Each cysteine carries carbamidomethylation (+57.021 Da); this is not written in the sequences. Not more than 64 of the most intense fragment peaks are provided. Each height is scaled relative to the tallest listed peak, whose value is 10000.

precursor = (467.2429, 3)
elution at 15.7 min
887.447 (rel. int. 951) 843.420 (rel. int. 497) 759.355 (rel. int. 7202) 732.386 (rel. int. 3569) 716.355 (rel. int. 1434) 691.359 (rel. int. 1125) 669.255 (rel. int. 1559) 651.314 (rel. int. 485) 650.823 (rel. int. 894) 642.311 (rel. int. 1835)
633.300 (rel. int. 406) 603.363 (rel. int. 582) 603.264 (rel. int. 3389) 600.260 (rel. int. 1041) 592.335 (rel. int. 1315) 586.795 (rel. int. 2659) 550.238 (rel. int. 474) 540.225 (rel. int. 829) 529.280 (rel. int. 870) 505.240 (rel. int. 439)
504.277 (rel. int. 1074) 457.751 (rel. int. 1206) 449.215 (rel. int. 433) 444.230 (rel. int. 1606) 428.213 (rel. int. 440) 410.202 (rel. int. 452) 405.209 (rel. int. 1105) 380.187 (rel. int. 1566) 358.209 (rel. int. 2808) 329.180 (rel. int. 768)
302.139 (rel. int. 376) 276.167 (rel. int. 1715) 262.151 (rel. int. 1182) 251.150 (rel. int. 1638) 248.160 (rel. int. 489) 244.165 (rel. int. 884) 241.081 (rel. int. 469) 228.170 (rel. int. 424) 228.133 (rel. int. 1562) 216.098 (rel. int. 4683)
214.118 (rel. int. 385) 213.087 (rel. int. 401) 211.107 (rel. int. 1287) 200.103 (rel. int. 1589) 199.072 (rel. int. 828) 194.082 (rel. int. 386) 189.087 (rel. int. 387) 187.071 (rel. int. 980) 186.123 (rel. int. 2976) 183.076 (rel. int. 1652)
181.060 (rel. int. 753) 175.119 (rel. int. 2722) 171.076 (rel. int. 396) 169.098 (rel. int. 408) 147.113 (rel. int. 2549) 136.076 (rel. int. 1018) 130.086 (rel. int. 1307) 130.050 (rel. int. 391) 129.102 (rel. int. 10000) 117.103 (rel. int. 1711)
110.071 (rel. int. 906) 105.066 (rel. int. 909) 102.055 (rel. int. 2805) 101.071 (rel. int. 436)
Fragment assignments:
y1: 175.119
y6: 759.355
y7: 887.447
y7^2+: 444.230
y9^2+: 529.280
y10^2+: 586.795
y11^2+: 650.823
b2: 228.133
y11-NH3^2+: 642.311
b2-NH3: 211.107
imm Q: 101.071
Likeliest peptide: VQDAVKPCNVNR, 99%
Molecular formula: C57H98N20O19S
Share of listed intensity explained: 24%
Bonds covered: 6 of 11
Source protein: MICOS complex subunit MIC19 (100116843, A0A7M7LUA7)
Organism: Nasonia vitripennis
Order taken from the database: A4-V5, P7-N11

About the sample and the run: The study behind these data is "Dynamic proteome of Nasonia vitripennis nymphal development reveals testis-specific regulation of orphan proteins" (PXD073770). The specimen is from Nasonia vitripennis. The protease here was trypsin. MS instrument: Q Exactive HF.